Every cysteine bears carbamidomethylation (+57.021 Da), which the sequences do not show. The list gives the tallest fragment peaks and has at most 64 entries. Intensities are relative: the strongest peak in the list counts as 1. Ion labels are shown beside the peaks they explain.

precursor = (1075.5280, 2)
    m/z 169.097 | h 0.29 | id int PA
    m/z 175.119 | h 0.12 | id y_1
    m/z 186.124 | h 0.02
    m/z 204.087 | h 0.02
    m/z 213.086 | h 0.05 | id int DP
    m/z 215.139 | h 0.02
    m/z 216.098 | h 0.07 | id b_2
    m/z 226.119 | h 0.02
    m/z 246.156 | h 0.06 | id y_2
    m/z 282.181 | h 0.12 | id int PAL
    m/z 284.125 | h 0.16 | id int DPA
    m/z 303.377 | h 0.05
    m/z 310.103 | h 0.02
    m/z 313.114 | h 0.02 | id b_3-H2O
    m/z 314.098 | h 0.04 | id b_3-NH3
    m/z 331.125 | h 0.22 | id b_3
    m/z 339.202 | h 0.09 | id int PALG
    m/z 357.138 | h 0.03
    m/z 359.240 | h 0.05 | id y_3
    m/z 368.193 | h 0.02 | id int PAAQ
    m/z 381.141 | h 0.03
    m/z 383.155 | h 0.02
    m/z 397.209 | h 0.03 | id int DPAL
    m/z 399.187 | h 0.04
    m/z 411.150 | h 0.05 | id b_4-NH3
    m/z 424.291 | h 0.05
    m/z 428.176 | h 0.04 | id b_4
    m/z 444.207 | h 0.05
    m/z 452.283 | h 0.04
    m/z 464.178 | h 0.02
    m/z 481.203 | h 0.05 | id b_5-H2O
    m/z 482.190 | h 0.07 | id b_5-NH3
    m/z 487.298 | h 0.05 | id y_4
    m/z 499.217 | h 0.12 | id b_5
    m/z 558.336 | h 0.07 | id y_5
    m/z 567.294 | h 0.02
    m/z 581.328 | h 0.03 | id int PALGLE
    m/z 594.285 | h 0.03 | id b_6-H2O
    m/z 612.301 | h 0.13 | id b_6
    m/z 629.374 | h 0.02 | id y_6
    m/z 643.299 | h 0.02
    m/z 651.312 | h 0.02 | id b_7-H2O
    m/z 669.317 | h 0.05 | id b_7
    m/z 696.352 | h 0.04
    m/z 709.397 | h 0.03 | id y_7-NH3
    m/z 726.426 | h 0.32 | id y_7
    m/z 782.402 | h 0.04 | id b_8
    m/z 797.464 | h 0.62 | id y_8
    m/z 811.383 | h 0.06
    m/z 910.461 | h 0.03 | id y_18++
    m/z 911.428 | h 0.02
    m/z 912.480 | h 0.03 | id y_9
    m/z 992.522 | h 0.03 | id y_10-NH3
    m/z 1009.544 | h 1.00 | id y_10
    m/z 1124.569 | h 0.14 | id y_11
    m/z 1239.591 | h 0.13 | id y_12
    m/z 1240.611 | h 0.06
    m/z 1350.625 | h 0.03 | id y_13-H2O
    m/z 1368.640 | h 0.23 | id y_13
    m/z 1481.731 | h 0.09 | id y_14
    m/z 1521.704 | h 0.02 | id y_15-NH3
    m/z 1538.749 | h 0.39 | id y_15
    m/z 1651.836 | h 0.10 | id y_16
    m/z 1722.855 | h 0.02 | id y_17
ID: TNDPALGLEDDPDAPAAQLAR (confidence 0.99)
Chemical formula: C90H144N26O35; Theoretical neutral mass: 2149.0287 Da; Error: +5.9 ppm; Bonds covered: 19 of 20; Protein match: Proprotein convertase subtilisin/kexin type 1 inhibitor (PCSK1N, A0ABI7W3X6); Position in protein: 187-207; Precursor neutral mass: 2149.041 Da; Order not fixed by the main ion series: T1-N2

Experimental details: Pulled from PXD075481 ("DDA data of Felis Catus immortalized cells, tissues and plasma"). The sample derives from Felis catus. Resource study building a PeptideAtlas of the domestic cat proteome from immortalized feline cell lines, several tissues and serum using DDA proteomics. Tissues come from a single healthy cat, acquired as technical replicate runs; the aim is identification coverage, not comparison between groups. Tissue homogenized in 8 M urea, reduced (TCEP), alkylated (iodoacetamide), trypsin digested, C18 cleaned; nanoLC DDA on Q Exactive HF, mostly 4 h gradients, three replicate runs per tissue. Conditions of this sample: material: brain tissue; health: healthy. Enzymatic digestion was performed using trypsin. Instrument: Q Exactive HF, HCD.